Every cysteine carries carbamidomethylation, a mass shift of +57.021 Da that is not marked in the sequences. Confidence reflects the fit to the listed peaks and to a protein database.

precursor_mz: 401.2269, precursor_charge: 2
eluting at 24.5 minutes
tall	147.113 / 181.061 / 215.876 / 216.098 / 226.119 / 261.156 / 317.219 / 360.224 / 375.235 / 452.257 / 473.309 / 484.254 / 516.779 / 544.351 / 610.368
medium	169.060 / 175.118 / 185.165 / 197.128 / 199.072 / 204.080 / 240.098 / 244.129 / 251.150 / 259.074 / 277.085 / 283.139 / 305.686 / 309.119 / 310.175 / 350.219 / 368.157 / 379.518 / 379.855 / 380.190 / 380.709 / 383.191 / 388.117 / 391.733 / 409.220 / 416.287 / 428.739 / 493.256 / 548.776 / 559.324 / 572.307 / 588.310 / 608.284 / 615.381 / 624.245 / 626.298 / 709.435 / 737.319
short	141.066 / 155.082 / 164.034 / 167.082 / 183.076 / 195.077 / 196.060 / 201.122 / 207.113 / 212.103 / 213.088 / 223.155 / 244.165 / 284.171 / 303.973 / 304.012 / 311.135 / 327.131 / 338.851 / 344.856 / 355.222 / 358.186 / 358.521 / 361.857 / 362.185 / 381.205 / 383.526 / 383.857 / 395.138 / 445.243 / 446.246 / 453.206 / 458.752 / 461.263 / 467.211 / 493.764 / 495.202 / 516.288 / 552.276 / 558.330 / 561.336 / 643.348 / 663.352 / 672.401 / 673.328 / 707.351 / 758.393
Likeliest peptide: EGAAGVGIK
Posterior probability: 99%
Runners-up: -
Modifications: none | Formula: C34H60N10O12 | Calculated mass: 800.4392 Da | Share of listed intensity explained: 20% | Cleavages seen: 7 of 8 | Protein: AHNAK nucleoprotein 2 (AHNAK2, A0A3Q1MK97) | Species: Bos taurus | Neutral mass: 800.439 Da | Stretches of unproven order: G7-I8
Assigned peaks:
473.309 y5
147.113 y1
544.351 y6
317.219 y3
169.060 b2-H2O
240.098 b3-H2O
368.157 b5-H2O
615.381 y7
416.287 y4
672.401 y8
311.135 b4-H2O

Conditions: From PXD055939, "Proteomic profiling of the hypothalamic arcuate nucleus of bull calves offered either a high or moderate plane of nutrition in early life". Species: Bos taurus. Experimental condition: material: hypothalamic arcuate nucleus. For digestion, trypsin was used. The measurements used Q Exactive HF as the mass spectrometer and HCD for fragmentation.